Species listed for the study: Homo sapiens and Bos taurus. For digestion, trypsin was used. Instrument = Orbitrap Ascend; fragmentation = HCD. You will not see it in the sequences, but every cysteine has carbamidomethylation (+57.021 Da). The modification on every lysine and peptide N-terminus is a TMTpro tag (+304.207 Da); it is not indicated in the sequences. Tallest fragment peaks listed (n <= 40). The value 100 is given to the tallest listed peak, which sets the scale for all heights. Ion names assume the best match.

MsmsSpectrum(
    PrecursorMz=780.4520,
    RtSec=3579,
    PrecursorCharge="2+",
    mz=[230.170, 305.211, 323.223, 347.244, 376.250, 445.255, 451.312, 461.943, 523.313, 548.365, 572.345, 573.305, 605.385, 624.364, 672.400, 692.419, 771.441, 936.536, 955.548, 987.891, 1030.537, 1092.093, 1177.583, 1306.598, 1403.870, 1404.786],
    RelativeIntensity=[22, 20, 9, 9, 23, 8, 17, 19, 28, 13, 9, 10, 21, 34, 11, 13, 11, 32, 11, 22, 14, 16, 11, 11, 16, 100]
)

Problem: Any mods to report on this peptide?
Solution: No.

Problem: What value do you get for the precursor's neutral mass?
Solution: Applying (m/z − 1.00728) × 2 yields 1558.889 Da.

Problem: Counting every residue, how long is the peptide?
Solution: The peptide is 9 residues long.

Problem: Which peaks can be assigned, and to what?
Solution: 305.211 (intact tag), 376.250 (b1), 451.312 (y1), 523.313 (b2), 548.365 (y2), 605.385 (y3), 624.364 (b3), 692.419 (y4), 771.441 (parent-H2O++), 936.536 (y6)

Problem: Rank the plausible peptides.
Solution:
1. AFTPFSGPK (high)

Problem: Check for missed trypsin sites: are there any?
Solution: Zero.